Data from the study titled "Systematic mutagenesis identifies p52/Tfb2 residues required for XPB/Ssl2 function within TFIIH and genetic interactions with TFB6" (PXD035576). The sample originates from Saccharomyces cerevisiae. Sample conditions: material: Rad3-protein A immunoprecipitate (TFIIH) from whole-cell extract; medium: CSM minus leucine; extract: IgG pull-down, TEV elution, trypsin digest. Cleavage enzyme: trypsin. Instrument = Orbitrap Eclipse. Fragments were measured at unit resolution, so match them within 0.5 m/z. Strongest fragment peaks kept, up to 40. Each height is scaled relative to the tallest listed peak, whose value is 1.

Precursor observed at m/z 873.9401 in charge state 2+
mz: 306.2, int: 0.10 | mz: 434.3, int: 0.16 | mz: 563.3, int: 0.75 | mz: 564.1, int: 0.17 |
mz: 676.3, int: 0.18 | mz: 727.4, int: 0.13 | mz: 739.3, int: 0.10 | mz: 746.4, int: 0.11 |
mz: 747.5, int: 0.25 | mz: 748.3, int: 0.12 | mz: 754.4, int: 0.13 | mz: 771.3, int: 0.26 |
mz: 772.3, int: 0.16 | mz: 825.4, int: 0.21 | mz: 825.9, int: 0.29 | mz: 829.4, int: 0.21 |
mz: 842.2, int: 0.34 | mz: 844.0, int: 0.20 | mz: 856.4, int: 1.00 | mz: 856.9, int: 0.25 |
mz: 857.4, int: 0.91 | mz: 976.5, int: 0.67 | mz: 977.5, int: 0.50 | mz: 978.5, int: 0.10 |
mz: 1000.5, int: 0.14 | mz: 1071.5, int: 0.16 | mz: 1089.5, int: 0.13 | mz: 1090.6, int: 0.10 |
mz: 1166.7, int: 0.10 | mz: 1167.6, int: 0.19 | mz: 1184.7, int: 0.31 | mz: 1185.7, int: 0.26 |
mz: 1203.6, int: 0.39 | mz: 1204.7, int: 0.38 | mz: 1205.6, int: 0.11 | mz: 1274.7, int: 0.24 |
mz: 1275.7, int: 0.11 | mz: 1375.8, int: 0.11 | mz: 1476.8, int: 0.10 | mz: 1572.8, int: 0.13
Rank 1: LIDMAVKNPEYNPDK 60%
Observed mass: 1745.866 Da
Fragment matches: 976.5: y8+, 977.5: y8+ isotope, 1203.6: y10+, 1204.7: y10+ isotope, 771.3: b7+, 747.5: y6-H2O+, 1274.7: y11+ or b11+, 772.3: b7+ isotope, 754.4: b7-NH3+, 1572.8: a14+, 748.3: y6-H2O+ isotope